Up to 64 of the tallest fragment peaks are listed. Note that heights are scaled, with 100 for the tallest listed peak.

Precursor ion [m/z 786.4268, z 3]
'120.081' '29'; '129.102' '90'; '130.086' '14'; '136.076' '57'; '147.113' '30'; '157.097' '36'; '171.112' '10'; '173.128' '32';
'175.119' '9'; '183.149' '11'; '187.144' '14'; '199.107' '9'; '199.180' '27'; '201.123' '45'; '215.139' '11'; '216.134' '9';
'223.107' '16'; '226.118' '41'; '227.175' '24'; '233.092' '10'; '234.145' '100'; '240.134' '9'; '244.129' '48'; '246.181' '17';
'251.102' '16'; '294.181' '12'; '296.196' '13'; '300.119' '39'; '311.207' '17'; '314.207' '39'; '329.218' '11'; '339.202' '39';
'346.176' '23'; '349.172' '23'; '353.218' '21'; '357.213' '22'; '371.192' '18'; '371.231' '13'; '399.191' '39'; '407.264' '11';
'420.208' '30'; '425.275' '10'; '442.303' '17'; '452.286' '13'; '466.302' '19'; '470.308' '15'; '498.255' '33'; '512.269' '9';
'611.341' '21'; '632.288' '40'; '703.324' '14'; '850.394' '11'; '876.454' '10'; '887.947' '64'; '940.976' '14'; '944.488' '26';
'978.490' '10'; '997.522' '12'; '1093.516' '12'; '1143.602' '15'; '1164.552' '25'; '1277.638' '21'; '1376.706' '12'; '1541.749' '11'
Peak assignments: 120.081 = F immonium, 129.102 = a2, 130.086 = y1-NH3, 147.113 = y1, 157.097 = b2, 173.128 = internal SL-CO, 199.180 = internal LL-CO, 201.123 = internal SL, 216.134 = a3, 226.118 = b3-H2O, 227.175 = internal LL, 234.145 = y2, 244.129 = b3, 296.196 = internal SLL-H2O, 300.119 = internal PSD, 314.207 = internal SLL, 329.218 = a4, 339.202 = b4-H2O, 349.172 = y3, 357.213 = b4, 420.208 = y4, 452.286 = b5-H2O, 498.255 = internal PSDVV, 611.341 = internal PSDVVI, 632.288 = y6, 703.324 = y7, 850.394 = y8, 887.947 = y17++, 944.488 = y18++, 978.490 = y9, 1093.516 = y10, 1164.552 = y11, 1277.638 = y12, 1376.706 = y13
Peptide matches:
1. GVSLLLPSDVVIADKFAPDAN[+0.9840]SK, probability 0.99
Modifications: deamidation on N21
Elemental formula: C106H173N25O35
Monoisotopic mass: 2356.2526 Da
Intensity explained: 69%
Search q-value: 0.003
Precursor neutral mass: 2356.259 Da
Order taken from the database: G1-V2, P7-V10, P18-D19

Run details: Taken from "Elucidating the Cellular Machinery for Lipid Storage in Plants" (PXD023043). The sample material stems from Nicotiana benthamiana. Sample conditions: material: leaf GFP affinity capture eluate; extract: GFP-Trap pull-down, in-gel trypsin digest. Enzymatic digestion was performed using trypsin. Data acquired on Q Exactive.